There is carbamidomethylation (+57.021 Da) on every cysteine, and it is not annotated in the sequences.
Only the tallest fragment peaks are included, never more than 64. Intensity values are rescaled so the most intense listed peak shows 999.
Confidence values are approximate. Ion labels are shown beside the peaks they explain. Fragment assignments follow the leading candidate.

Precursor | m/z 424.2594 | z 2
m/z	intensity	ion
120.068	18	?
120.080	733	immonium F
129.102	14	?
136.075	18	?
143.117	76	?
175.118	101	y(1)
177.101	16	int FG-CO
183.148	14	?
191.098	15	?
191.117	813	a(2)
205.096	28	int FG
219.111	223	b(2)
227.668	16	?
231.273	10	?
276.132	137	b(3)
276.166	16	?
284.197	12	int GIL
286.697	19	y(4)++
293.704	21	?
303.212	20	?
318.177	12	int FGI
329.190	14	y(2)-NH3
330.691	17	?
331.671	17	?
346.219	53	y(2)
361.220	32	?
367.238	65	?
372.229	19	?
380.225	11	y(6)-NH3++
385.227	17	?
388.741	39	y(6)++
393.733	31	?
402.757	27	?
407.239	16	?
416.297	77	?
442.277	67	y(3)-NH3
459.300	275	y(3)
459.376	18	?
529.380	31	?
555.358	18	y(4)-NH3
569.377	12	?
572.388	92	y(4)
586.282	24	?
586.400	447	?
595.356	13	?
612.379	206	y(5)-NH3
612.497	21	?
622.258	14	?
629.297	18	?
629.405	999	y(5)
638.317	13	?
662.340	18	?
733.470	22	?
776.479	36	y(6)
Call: AFGILK[Carbamyl]R
Confidence: 0.90
Competing matches: none close
Modifications: carbamylation on K6 | Elemental formula: C39H66N12O9 | Precursor mass error: -3.9 ppm | Share of listed intensity explained: 76% | Bonds covered: 6 of 6 | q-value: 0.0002 | Protein match: Fumarate hydratase, mitochondrial (FH, P07954) | Residues: 95-101 | Taxon: Homo sapiens | Neutral mass: 846.504 Da

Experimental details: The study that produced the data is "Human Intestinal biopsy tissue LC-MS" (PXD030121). Sample: Homo sapiens. Recorded for this sample: material: colon biopsy tissue; clinical group: severe ulcerative colitis; treatment: none (no infliximab history). The digestion used trypsin. Fragmentation: HCD; instrument: Orbitrap Exploris 480.